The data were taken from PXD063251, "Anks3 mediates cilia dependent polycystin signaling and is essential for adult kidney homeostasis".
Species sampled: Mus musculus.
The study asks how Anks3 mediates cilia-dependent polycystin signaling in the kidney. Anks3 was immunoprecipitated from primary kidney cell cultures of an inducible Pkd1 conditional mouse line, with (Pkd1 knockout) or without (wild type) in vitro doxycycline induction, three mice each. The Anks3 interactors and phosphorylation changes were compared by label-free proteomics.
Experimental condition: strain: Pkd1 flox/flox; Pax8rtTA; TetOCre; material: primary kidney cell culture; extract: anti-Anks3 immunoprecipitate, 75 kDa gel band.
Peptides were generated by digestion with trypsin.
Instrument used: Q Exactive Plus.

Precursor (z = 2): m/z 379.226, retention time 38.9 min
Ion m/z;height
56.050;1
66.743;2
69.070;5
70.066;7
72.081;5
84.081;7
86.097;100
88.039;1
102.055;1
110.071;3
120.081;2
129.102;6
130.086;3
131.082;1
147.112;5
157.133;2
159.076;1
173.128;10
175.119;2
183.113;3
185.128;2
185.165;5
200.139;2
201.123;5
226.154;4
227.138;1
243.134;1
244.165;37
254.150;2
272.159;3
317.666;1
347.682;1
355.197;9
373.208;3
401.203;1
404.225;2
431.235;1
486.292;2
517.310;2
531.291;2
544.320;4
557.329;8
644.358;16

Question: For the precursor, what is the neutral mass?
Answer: Mass (neutral) 756.437 Da, computed as (m/z − 1.00728) × 2.

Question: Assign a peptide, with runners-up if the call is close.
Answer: ISAIEPK, high

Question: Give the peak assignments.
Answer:
147.112	y1+
244.165	y2+
373.208	y3+
486.292	y4+
557.329	y5+
644.358	y6+
201.123	b2+
272.159	b3+
129.102	y1-H2O+
130.086	y1-NH3+
226.154	y2-H2O+
227.138	y2-NH3+
355.197	y3-H2O+
183.113	b2-H2O+
254.150	b3-H2O+
173.128	a2+
131.082	internal-SA-CO
157.133	internal-AI-CO
159.076	internal-SA
185.128	internal-AI
243.134	internal-IE
401.203	internal-SAIE
70.066	Imm-P
84.081	Imm-K-NH3
86.097	Imm-L/I
102.055	Imm-E

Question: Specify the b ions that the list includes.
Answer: b2 and b3.

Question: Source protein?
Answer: LIM domain only 7 (Lmo7, A0AAQ4VMW3), residues 247 to 253.

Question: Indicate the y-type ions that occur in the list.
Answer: y1, y2, y3, y4, y5 and y6.